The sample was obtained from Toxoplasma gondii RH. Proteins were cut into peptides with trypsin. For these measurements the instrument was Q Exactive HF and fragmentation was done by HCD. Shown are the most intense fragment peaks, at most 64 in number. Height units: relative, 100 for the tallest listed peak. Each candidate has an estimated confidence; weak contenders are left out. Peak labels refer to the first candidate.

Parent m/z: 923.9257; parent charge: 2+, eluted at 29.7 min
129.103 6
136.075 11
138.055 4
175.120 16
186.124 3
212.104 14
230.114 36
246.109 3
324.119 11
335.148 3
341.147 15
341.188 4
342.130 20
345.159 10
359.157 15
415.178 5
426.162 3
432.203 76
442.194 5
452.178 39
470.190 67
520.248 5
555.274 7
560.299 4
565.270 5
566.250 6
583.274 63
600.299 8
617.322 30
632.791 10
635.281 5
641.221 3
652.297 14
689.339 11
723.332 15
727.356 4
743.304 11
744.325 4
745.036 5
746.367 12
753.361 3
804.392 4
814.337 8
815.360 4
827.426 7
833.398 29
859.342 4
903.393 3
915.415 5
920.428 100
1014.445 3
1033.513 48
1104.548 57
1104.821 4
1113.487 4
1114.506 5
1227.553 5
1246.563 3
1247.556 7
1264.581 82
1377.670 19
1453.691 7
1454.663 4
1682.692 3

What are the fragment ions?
175.120 [y1], 335.148 [y2], 432.203 [y3], 560.299 [y4], 617.322 [y5], 746.367 [y6], 833.398 [y7], 920.428 [y8], 1033.513 [y9], 1104.548 [y10], 1264.581 [y11], 632.791 [y11^2], 1377.670 [y12], 689.339 [y12^2], 753.361 [y13^2], 342.130 [b3], 470.190 [b4], 583.274 [b5], 743.304 [b6], 814.337 [b7], 1014.445 [b9], 415.178 [y3-17], 600.299 [y5-17], 903.393 [y8-17], 1246.563 [y11-18], 1247.556 [y11-17], 324.119 [b3-18], 452.178 [b4-18], 565.270 [b5-18], 566.250 [b5-17], 442.194 [a4], 915.415 [parent-17^2], 186.124 [internal GK], 212.104 [internal TQ-18], 230.114 [internal TQ], 341.147 [internal ETQ-18], 345.159 [internal LC(+57.02)A], 359.157 [internal ETQ]

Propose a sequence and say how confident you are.
(-17.03)-QETQLC(+57.02)AISSEGKPC(+57.02)R
Estimated confidence: 99%

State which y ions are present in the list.
y1, y2, y3, y4, y5, y6, y7, y8, y9, y10, y11, y12 and y13.

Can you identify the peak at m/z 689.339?
m/z 689.339 is labelled y12^2, which refers to the last 12 residues (LCAISSEGKPCR), charge 2+.